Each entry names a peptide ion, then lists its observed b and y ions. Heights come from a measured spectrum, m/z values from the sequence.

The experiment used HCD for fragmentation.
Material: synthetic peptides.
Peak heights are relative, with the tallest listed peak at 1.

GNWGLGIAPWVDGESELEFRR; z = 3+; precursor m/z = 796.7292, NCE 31
(172.0717, 0.060) = b2
(175.1190, 0.100) = y1
(358.1510, 0.040) = b3
(415.1725, 0.080) = b4
(468.7485, 0.020) = y7^2
(478.2885, 0.050) = y3
(528.2565, 0.040) = b5
(561.7805, 0.380) = y9^2
(585.2780, 0.010) = b6
(619.2940, 0.030) = y10^2
(668.8282, 0.030) = y11^2
(698.3621, 0.010) = b7
(720.4152, 0.040) = y5
(761.8679, 0.040) = y12^2
(810.3943, 0.590) = y13^2
(845.9128, 0.650) = y14^2
(902.4548, 0.200) = y15^2
(930.9656, 1.000) = y16^2
(936.4897, 0.040) = y7
(987.5076, 0.250) = y17^2
(1016.0184, 0.520) = y18^2
(1109.0580, 0.040) = y19^2
(1122.5538, 0.150) = y9
(1237.5808, 0.020) = y10
(1619.7812, 0.020) = y13

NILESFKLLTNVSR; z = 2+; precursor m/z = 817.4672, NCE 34
(228.1343, 0.798) = b2
(475.2623, 0.022) = y4
(576.3100, 0.067) = y5
(647.3617, 0.022) = y11^2
(689.3940, 0.730) = y6
(703.9037, 0.191) = y12^2
(760.4457, 0.146) = y13^2
(802.4781, 1.000) = y7
(832.4564, 0.169) = b7
(930.5731, 0.067) = y8
(945.5404, 0.045) = b8
(1077.6415, 0.056) = y9
(1164.6736, 0.056) = y10
(1293.7162, 0.034) = y11
(1406.8002, 0.382) = y12

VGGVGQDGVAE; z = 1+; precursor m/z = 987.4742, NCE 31
(157.0972, 0.250) = b2
(214.1186, 0.790) = b3
(219.0975, 0.220) = y2
(313.1870, 0.780) = b4
(370.2085, 0.410) = b5
(498.2671, 0.930) = b6
(613.2940, 0.840) = b7
(670.3155, 1.000) = b8
(675.2944, 0.300) = y7
(769.3839, 0.810) = b9
(840.4210, 0.300) = b10

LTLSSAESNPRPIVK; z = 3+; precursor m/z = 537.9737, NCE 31
(147.1128, 0.170) = y1
(215.1390, 0.450) = b2
(246.1812, 0.090) = y2
(415.2551, 0.010) = b4
(455.7771, 0.060) = y8^2
(520.2984, 0.080) = y9^2
(555.8170, 0.170) = y10^2
(599.3329, 0.430) = y11^2
(612.4191, 0.020) = y5
(642.8489, 1.000) = y12^2
(699.3910, 0.770) = y13^2
(709.4719, 0.270) = y6
(749.9149, 0.240) = y14^2
(823.5148, 0.080) = y7
(910.5469, 0.150) = y8
(1039.5895, 0.100) = y9
(1110.6266, 0.050) = y10
(1197.6586, 0.050) = y11
(1284.6907, 0.050) = y12